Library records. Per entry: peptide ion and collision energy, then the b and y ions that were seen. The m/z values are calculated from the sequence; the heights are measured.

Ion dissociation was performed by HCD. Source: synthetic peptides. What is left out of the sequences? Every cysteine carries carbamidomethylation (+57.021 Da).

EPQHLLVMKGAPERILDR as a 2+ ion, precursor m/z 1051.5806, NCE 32
175.119[100%] y1|492.220[7%] b4|516.314[4%] y4|605.304[11%] b5|718.388[11%] b6|
817.457[11%] b7|874.504[14%] y15++|938.533[11%] y16++|964.525[11%] b17++|987.059[68%] y17++|
1026.569[4%] y9|1928.042[11%] b17

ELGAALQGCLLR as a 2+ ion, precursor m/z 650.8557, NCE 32
175.119[17%] y1|243.134[15%] b2|288.203[9%] y2|300.155[14%] b3|371.193[9%] b4|
373.703[4%] y6++|401.287[6%] y3|430.245[5%] y7++|442.230[10%] b5|529.792[3%] y10++|
561.318[9%] y4|618.339[85%] y5|746.398[100%] y6|859.482[89%] y7|930.519[74%] y8|
1001.556[14%] y9|1058.578[78%] y10

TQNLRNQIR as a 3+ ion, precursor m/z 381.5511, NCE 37
175.119[100%] y1|230.114[13%] b2|288.203[22%] y2|343.706[16%] y5++|400.248[31%] y6++|
416.262[17%] y3|457.270[60%] y7++|521.299[34%] y8++|530.305[65%] y4

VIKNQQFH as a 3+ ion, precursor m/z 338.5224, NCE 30
156.077[100%] y1|213.160[3%] b2|303.145[37%] y2|401.204[57%] y6++|431.204[14%] y3|
457.746[15%] y7++|559.262[8%] y4|673.305[61%] y5|801.400[13%] y6

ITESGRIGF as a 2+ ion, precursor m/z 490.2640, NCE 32
166.086[7%] y1|215.139[16%] b2|223.108[4%] y2|433.722[2%] y8++|549.314[12%] y5|
636.346[59%] y6|644.336[2%] b6|765.389[100%] y7|866.437[84%] y8

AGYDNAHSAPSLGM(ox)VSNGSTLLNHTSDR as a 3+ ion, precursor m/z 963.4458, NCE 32
175.119[50%] y1|478.226[25%] y4|600.802[25%] y11++|615.284[25%] y5|621.281[50%] b13++|
694.799[50%] b14++|701.339[50%] y13++|729.327[100%] y6|750.874[25%] y14++|842.411[75%] y7|
887.364[75%] b9|955.496[50%] y8|1001.487[25%] y19++|1056.543[50%] y9|1071.449[25%] b11|
1143.575[25%] y10|1200.597[50%] y11|1314.640[50%] y12|1401.672[100%] y13|1500.740[25%] y14

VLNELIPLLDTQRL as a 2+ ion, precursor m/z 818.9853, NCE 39
132.102[2%] y1|213.160[18%] b2|288.203[2%] y2|327.203[17%] b3|416.262[3%] y3|
456.245[20%] b4|478.282[2%] y8++|517.309[37%] y4|569.329[6%] b5|632.336[7%] y5|
745.420[5%] y6|858.504[3%] y7|955.557[100%] y8|1068.641[17%] y9|1181.725[7%] y10|
1310.768[2%] y11|1424.811[4%] y12

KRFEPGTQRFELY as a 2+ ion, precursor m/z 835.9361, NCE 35
182.081[16%] y1|285.203[31%] b2|295.165[14%] y2|408.722[2%] b7++|432.272[8%] b3|
472.751[5%] b8++|550.802[31%] b9++|555.783[2%] y9++|561.314[81%] b4|624.336[5%] b10++|
658.367[5%] b5|688.857[64%] b11++|715.389[7%] b6|727.377[7%] y5|745.399[16%] b12++|
771.889[16%] y12++|855.436[5%] y6|944.495[10%] b8|956.484[3%] y7|1013.505[7%] y8|
1110.558[100%] y9|1239.600[10%] y10|1386.669[12%] y11

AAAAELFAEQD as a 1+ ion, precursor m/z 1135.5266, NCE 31
143.081[17%] b2|214.119[36%] b3|262.103[31%] y2|285.156[39%] b4|391.146[8%] y3|
414.198[100%] b5|462.183[10%] y4|527.282[98%] b6|609.251[15%] y5|674.351[71%] b7|
722.336[9%] y6|745.388[26%] b8|874.430[9%] b9

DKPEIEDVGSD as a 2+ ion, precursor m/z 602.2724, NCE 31
134.045[65%] y1|221.077[100%] y2|244.129[38%] b2|278.098[46%] y3|341.182[3%] b3|
377.167[10%] y4|414.193[15%] b7++|463.727[4%] b8++|492.194[3%] y5|583.309[20%] b5|
621.236[7%] y6|712.351[21%] b6|827.378[83%] b7|926.447[45%] b8|960.416[19%] y9|
983.468[50%] b9|1070.500[9%] b10

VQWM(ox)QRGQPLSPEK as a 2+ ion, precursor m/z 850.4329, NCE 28
147.113[10%] y1|228.134[18%] b2|276.155[4%] y2|373.208[100%] y3|414.214[5%] b3|
460.240[43%] y4|515.748[5%] b8++|664.332[4%] b11++|670.377[43%] y6|736.869[22%] y12++|
777.380[9%] b13++|800.899[14%] y13++|902.430[4%] b7|1030.489[33%] b8|1240.625[23%] b10|
1327.658[39%] b11|1472.731[4%] y12